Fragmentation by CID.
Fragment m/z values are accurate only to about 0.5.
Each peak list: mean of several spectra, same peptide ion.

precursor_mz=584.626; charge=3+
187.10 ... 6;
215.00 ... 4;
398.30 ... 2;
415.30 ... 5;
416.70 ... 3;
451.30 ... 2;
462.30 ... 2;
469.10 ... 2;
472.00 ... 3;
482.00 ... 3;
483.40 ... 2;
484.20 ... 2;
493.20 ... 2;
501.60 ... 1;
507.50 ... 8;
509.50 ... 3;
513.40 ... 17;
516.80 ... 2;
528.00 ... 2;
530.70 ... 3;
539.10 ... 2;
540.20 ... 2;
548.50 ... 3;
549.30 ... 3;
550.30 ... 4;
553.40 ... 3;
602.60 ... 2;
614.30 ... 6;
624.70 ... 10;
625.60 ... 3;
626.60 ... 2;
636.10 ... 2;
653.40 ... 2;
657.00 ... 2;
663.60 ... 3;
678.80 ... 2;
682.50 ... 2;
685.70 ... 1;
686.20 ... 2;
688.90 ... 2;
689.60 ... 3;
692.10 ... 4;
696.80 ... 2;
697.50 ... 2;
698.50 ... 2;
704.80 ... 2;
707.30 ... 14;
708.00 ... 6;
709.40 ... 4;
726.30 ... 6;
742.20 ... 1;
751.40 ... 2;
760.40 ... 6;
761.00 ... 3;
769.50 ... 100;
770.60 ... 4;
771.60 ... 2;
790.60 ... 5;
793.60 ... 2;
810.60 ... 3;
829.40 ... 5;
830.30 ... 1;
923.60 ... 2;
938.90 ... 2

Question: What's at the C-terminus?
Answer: Arginine, R.

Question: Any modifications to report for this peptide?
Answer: Yes: oxidation on M13.

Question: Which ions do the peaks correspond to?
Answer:
614.30  y4
829.40  y6
472.00  y7^2
769.50  y13^2
215.00  b2
697.50  b7
462.30  b9^2
187.10  a2
830.30  y6+i

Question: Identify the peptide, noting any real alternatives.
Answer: DVPAVQSLLSQYM(ox)ER
Probability: 99%
Lower-ranked matches: none in contention

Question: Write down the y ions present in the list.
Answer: y4, y6, y7 and y13.

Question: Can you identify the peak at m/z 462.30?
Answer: The annotation at m/z 462.30 is b9^2, which stands for the first 9 residues (DVPAVQSLL), charge 2+.